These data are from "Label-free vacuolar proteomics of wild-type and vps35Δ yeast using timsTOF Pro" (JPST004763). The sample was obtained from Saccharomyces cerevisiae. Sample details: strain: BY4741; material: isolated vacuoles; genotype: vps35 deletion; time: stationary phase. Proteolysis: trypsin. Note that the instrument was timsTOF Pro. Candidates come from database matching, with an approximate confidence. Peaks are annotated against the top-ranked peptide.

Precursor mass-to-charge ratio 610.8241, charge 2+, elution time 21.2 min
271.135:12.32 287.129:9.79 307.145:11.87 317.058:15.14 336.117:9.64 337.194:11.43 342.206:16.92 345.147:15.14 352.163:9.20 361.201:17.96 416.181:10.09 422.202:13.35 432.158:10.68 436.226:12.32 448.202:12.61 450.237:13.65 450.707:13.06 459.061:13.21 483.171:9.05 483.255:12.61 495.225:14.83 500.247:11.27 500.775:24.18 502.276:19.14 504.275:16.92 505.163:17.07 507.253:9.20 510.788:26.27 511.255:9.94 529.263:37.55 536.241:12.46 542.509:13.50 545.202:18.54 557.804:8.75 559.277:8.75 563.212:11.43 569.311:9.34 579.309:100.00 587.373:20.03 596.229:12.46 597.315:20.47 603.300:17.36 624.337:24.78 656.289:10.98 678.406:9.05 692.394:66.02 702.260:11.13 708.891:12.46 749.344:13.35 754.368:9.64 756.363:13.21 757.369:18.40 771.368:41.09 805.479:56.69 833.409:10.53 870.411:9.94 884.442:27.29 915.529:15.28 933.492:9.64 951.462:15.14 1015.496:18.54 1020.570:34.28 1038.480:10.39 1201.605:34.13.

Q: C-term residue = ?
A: It is lysine (K).

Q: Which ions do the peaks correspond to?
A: y(5) at 579.309; y(6) +L at 692.394; y(7) +L at 805.479; y(9) +SQ at 1020.570; y(9)^2+ at 510.788; b(4) at 416.181; b(5) +L at 529.263; b(7) +LD at 757.369; y(8)-H2O at 915.529; y(9)-NH3^2+ at 502.276; b(5)-H2O at 511.255; b(6)-H2O at 624.337

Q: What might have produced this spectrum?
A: EASQLLDGFLK
Est. probability: 90%

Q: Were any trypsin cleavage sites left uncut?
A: The peptide contains none.

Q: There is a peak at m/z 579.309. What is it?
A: m/z 579.309 is assigned as y(5), that is, the last 5 residues (DGFLK), charge 1+.

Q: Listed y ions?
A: y5, y6, y7 and y9.

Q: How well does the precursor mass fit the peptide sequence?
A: The expected m/z is 610.8297, making the error -9.2 ppm.